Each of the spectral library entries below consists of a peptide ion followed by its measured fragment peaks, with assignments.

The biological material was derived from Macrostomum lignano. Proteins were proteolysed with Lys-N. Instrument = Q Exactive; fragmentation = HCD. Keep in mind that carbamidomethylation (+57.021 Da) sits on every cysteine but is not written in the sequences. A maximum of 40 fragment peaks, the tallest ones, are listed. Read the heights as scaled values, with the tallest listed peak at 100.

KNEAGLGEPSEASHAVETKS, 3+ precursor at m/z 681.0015
101.108 / 4% [a_1]
102.056 / 10% [E immonium]
110.072 / 19% [H immonium]
129.103 / 100%
147.077 / 5%
171.113 / 4% [internal-GL]
185.092 / 4% [internal-PS]
187.072 / 6% [internal-GE]
209.413 / 6%
212.140 / 4% [internal-TK-H2O]
213.124 / 3%
226.119 / 5% [b_2-NH3]
230.150 / 15% [internal-TK]
234.145 / 8% [y_2]
243.146 / 4% [b_2]
244.093 / 6% [internal-NE]
315.130 / 3% [internal-NEA]
335.193 / 8% [y_3]
372.152 / 4% [internal-NEAG]
372.188 / 4% [b_3]
464.236 / 3% [y_4]
563.304 / 3% [y_5]
613.336 / 6% [b_6]
621.803 / 9% [y_12^2]
634.343 / 4% [y_6]
670.354 / 6% [b_7]
695.325 / 3% [b_14-H2O^2]
704.330 / 5% [b_14^2]
739.849 / 9% [b_15^2]
771.402 / 6% [y_7]
779.369 / 4%
782.372 / 4% [b_8-NH3]
789.382 / 4% [b_16^2]
799.396 / 17% [b_8]
853.903 / 6% [b_17^2]
858.434 / 4% [y_8]
908.412 / 5%
929.473 / 4% [y_9]
1242.596 / 9% [y_12]
1270.594 / 3% [b_13]
Confidence in the match: 0.99

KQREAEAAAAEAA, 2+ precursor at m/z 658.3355
102.056 / 17% [E immonium]
110.072 / 8%
115.087 / 14%
129.103 / 36%
143.082 / 23% [y_2-H2O]
161.092 / 36% [y_2]
173.092 / 13% [internal-EA-CO]
183.077 / 7% [internal-EA-H2O]
201.087 / 39% [internal-EA]
214.119 / 8% [internal-AAA]
272.124 / 44% [y_3-H2O]
343.161 / 13% [y_4-H2O]
407.215 / 20% [b_7^2]
428.736 / 15%
442.733 / 64% [b_8^2]
455.742 / 9%
464.255 / 23%
469.247 / 9% [b_9-H2O^2]
469.743 / 7% [b_9-NH3^2]
478.252 / 100% [b_9^2]
491.260 / 9%
499.774 / 15%
504.766 / 7% [b_10-H2O^2]
507.255 / 13%
513.771 / 74% [b_10^2]
533.768 / 7%
542.774 / 22%
564.295 / 8%
569.287 / 7% [b_11-H2O^2]
578.292 / 54% [b_11^2]
613.811 / 16% [b_12^2]
742.385 / 12% [b_6]
813.422 / 17% [b_7]
856.464 / 8% [a_8]
884.460 / 27% [b_8]
927.502 / 11% [a_9]
955.497 / 32% [b_9]
998.534 / 11% [a_10]
1026.535 / 25% [b_10]
1155.578 / 17% [b_11]
Confidence in the match: 0.99